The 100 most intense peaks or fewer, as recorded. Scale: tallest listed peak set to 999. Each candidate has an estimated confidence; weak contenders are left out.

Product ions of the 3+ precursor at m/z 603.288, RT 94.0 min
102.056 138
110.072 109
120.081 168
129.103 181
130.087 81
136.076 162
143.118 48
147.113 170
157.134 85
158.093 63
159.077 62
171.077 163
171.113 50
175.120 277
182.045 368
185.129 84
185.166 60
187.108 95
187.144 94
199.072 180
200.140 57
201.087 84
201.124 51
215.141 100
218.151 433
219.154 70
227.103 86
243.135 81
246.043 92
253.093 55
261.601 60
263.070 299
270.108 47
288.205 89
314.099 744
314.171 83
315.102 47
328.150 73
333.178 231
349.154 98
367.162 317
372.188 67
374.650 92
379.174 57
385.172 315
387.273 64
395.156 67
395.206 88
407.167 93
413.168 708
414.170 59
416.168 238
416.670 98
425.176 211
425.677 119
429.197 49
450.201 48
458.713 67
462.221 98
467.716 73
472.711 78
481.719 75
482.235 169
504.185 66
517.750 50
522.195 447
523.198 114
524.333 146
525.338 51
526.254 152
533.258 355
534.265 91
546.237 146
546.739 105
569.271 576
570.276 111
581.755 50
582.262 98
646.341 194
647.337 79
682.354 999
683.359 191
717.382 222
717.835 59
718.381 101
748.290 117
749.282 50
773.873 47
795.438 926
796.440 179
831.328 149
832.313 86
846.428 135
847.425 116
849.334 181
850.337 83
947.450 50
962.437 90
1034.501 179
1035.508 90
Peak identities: 102.06 = E immonium; 110.07 = H immonium; 129.10 = y1-H2O; 130.09 = y1-NH3; 147.11 = y1; 200.14 = y2-H2O; 201.12 = y2-NH3; 218.15 = y2; 219.15 = y2 iso1; 261.60 = b5^2; 270.11 = b3; 314.17 = int LEA; 328.15 = int PET; 333.18 = y3; 374.65 = b7^2; 379.17 = a4; 407.17 = b4; 416.17 = b8-H2O^2; 416.67 = b8-H2O^2 iso1; 425.18 = b8^2; 425.68 = b8^2 iso1; 429.20 = int IAEN[Deamidated]; 462.22 = y4; 472.71 = b9-H2O^2; 481.72 = b9^2; 504.19 = b5-H2O; 522.20 = b5; 523.20 = b5 iso1; 533.26 = y5; 534.27 = y5 iso1; 546.24 = b10^2; 546.74 = b10^2 iso1; 570.28 = int PETLE; 581.76 = b11^2; 646.34 = y6; 717.38 = y7; 718.38 = y7 iso1; 748.29 = b7; 831.33 = b8-H2O; 846.43 = y8; 847.43 = y8 iso1; 849.33 = b8; 850.34 = b8 iso1
Peptide candidates: {"PGDHDPETLEAIAEN[Deamidated]AK": "firm, 99%"}
Molecular formula: C76H118N20O31
Monoisotopic mass: 1806.8272 Da
Matched intensity: 37%
Backbone bonds with an ion: 13 of 16
Protein: CCA tRNA nucleotidyltransferase 1, mitochondrial (TRNT1, Q96Q11)
Protein positions: 212-228
Precursor neutral mass: 1806.842 Da
Order not fixed by the main ion series: P1-D3, P6-E7

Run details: Sample species: Homo sapiens. Recorded for this sample: method: Q Exactive, LC-MS/MS. The enzyme used for digestion was trypsin. Fragmentation method: HCD.